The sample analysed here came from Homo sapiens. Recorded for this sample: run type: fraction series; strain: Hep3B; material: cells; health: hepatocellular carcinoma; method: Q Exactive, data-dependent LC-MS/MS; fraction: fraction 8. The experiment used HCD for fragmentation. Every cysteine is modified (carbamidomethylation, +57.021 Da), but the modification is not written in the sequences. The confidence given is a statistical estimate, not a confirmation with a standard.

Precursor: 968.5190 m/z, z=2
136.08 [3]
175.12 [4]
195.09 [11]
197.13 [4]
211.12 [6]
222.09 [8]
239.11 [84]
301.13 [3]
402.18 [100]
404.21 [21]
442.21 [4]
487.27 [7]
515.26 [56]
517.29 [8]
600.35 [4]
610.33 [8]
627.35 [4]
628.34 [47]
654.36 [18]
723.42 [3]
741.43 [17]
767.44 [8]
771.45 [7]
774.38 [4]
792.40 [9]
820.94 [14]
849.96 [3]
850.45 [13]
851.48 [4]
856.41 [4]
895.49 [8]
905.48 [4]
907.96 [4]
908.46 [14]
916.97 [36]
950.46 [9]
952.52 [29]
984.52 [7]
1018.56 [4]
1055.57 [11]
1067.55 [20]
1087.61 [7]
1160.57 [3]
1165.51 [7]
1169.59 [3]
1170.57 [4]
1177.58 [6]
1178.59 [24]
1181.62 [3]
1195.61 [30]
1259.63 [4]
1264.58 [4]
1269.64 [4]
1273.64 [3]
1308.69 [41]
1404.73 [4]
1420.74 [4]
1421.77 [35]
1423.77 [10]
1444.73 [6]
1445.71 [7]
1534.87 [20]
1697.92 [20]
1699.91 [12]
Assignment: THYILIQDGGALHIGAEK, firm, 99%
Modified residues: none
Calculated monoisotopic mass: 1935.0214 Da
Bonds covered: 12 of 17
Neutral mass: 1935.023 Da
Ions assigned:
  136.08 immonium Y
  211.12 a2
  239.11 b2
  301.13 int. HY
  402.18 b3
  404.21 y4
  487.27 a4
  515.26 b4
  517.29 y5
  600.35 a5
  610.33 b5-H2O
  628.34 b5
  654.36 y6
  723.42 b6-H2O
  741.43 b6
  767.44 y7
  851.48 b7-H2O
  895.49 y9
  952.52 y10
  984.52 b8
  1067.55 y11
  1169.59 b11
  1177.58 y12-H2O
  1178.59 y12-NH3
  1195.61 y12
  1308.69 y13
  1404.73 y14-NH3
  1421.77 y14
  1534.87 y15
  1697.92 y16